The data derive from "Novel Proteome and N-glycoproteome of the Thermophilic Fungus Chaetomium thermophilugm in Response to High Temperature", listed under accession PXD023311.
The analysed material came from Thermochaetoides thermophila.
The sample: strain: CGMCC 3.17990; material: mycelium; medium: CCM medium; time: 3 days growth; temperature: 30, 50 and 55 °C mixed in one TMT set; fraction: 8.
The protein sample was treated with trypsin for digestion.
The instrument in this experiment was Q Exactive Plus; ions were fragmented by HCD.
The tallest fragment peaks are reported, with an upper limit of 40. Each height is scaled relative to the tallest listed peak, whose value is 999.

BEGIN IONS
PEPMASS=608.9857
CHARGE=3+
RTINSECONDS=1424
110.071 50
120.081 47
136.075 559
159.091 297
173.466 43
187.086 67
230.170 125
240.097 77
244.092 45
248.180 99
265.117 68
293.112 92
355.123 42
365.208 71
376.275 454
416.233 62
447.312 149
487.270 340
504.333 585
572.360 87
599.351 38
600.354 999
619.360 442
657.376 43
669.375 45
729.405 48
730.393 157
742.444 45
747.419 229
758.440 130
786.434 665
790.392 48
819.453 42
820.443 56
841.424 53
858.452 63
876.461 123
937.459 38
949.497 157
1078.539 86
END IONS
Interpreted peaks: 376.275 [y1 +K(tmt)], 447.312 [y2 +A], 504.333 [y3 +G], 619.360 [y4 +D], 747.419 [y5 +Q], 876.461 [y6 +E], 416.233 [b2 +(tmt)-DA], 487.270 [b3 +A], 600.354 [b4 +L], 786.434 [b5 +W], 949.497 [b6 +Y], 1078.539 [b7 +E], 729.405 [y5-H2O], 730.393 [y5-NH3], 365.208 [y5-H2O^2], 858.452 [y6-H2O], 572.360 [a4], 758.440 [a5], 244.092 [internal QD], 265.117 [internal YE-CO], 293.112 [internal YE], 136.075 [immonium Y], 159.091 [immonium W], 230.170 [intact tag]
Plausible peptides:
1) (tmt)-DAALWYEQDGAK(tmt): very high, 99%
Mods: a TMT 6/10/11-plex tag on the N-terminus and a TMT 6/10/11-plex tag on K12; Molecular formula: C77[13C]8H127N17[15N]2O25; Matched intensity: 88%; Backbone bonds with an ion: 10 of 11; Measured neutral mass: 1823.935 Da; Order not fixed by the main ion series: D1-A2